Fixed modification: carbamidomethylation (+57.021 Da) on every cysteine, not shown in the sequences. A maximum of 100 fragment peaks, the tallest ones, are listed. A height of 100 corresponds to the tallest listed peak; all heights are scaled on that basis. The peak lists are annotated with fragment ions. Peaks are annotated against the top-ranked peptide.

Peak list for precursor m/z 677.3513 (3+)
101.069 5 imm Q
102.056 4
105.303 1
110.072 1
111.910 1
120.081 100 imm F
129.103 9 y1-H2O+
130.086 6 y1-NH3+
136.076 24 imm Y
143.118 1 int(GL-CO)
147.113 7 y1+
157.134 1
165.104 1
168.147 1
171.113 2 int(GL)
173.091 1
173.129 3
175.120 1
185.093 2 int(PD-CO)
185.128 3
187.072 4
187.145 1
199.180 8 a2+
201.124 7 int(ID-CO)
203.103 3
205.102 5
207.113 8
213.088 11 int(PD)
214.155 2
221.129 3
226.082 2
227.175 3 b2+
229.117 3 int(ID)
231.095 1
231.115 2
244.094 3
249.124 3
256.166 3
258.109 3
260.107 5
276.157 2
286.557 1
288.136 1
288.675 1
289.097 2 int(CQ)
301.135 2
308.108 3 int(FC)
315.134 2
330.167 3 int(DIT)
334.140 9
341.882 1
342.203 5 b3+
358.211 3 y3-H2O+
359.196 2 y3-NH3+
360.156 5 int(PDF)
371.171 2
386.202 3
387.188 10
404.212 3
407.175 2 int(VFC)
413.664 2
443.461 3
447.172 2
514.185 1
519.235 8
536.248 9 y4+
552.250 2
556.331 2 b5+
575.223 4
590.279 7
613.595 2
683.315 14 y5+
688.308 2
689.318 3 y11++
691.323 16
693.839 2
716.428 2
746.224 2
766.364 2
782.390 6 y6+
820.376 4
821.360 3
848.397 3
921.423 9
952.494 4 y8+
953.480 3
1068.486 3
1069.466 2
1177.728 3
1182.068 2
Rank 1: LIDITPDFYGLVFCQTK (0.99)
Calculated monoisotopic mass: 2029.0231 Da | Precursor mass error: +4.4 ppm | Explained intensity: 57% | Cleavages seen: 9 of 16 | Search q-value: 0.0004 | Order not shown by the fragments: I4-T5, D7-Y9, G10-L11, C14-T16
Another precursor seems to contribute: EGFMQIAAIFTETADQEK, 3+, precursor 676.99. Ions: 187.072 b2+; 276.157 y2+; 334.140 b3+; 404.212 y3+; 590.279 y5+; 691.323 y6+; 848.397 b8+; 1068.486 y9+

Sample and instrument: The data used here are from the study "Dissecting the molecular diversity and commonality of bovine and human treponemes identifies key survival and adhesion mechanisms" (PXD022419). Conditions of this sample: material: cell pellet. Peptides were generated by digestion with trypsin. Recorded on Q Exactive.